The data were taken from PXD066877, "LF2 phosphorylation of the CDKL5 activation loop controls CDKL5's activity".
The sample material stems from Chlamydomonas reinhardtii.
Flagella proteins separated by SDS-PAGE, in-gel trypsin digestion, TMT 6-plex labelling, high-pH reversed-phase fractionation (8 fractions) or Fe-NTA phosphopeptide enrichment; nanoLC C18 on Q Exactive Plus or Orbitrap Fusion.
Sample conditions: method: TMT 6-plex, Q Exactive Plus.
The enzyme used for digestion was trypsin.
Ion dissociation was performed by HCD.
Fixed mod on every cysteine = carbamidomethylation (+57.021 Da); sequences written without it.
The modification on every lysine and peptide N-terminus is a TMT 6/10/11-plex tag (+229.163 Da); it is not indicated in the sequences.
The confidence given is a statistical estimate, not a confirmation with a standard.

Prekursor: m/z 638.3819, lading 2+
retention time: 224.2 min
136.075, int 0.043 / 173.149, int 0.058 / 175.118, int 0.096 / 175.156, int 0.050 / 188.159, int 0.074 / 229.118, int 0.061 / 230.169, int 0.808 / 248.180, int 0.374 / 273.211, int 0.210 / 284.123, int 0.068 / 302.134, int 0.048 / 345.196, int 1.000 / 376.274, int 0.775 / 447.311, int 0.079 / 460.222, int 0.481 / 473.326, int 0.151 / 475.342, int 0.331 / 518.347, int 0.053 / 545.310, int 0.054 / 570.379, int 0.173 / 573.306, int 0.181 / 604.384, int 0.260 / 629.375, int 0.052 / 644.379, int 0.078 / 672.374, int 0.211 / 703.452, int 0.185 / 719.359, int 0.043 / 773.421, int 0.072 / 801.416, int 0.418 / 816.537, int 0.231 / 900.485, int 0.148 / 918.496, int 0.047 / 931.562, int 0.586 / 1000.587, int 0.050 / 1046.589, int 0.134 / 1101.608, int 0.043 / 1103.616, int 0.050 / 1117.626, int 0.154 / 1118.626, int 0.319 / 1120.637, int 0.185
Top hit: N[Deamidated]DIVEVK
Confidence: secure
Molecular formula: C51[13C]8H100N10[15N]2O18; Theoretical neutral mass: 1274.7488 Da; Share of listed intensity explained: 70%; Bond coverage: 6 of 6; Observed mass: 1274.749 Da; Order not shown by the fragments: none
Ions assigned: [(229.118, "internal DI"), (230.169, "intact tag"), (345.196, "b1"), (376.274, "y1"), (460.222, "b2"), (475.342, "y2"), (545.310, "a3"), (573.306, "b3"), (604.384, "y3"), (629.375, "precursor-H2O 2+"), (644.379, "a4"), (672.374, "b4"), (703.452, "y4"), (773.421, "a5"), (801.416, "b5"), (816.537, "y5"), (900.485, "b6"), (931.562, "y6")]